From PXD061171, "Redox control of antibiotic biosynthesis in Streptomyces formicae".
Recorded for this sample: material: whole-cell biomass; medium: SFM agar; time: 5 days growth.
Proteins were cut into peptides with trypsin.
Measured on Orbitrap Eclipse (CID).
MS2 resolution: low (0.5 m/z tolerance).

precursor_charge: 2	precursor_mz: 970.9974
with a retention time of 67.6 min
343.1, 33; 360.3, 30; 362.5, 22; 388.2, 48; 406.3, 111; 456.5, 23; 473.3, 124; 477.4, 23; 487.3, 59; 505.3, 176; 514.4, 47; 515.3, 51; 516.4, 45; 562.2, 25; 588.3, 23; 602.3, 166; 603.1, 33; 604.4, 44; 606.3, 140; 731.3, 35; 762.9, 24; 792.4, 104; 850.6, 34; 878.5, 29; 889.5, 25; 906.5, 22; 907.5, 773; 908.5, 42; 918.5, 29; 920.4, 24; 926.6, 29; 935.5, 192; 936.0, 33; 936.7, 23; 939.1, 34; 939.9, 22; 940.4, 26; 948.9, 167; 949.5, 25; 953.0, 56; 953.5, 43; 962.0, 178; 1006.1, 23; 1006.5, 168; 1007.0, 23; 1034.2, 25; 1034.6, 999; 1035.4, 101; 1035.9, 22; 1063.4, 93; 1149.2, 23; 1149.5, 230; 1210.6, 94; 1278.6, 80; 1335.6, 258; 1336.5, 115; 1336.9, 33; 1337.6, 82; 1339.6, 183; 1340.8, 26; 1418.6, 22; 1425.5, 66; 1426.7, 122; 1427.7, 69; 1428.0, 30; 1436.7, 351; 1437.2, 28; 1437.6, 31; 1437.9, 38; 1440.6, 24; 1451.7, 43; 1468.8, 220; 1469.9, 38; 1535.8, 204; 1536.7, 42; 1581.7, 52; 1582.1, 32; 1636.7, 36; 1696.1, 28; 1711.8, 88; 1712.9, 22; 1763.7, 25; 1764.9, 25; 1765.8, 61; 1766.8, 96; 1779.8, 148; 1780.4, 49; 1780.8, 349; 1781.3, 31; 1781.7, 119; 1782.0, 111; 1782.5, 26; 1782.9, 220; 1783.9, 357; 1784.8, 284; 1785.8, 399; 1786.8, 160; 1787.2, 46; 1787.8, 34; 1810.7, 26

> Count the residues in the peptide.
It has 16 residues.

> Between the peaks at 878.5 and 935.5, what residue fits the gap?
It works out to 57.0, which fits glycine (G) (residue mass 57.0).

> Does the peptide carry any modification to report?
Yes, a TMTpro tag on the N-terminus.

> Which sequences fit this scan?
(+304.21)-TVTGEDVGFEELGGAR
Confidence: confident, 99%

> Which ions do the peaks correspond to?
343.1	y4-17
360.3	y4
406.3	b1
473.3	y5
477.4	a2
487.3	b2-18
505.3	b2
588.3	b3-18
602.3	y6
603.1	y6 iso1
606.3	b3
731.3	y7
792.4	b5
878.5	y8
889.5	b6-18
907.5	b6
908.5	b6 iso1
935.5	y9
962.0	precursor-18^2+
1006.5	b7
1034.6	y10
1149.5	y11
1210.6	b9
1278.6	y12
1335.6	y13
1336.5	y13 iso1
1339.6	b10
1340.8	b10 iso1
1418.6	y14-18
1436.7	y14
1468.8	b11
1469.9	b11 iso1
1535.8	y15
1536.7	y15 iso1
1581.7	b12
1766.8	b15

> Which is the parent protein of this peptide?
Acyl-CoA carboxylase subunit beta (J4032_04980, A0ABY3WHV7), residues 214 to 229; number of other genes with the same peptide: 1.

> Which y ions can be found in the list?
y4, y5, y6, y7, y8, y9, y10, y11, y12, y13, y14 and y15.

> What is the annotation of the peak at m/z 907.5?
You are looking at b6 at m/z 907.5, which corresponds to the first 6 residues (TVTGED), charge 1+.

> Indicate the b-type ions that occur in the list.
b1, b2, b3, b5, b6, b7, b9, b10, b11, b12 and b15.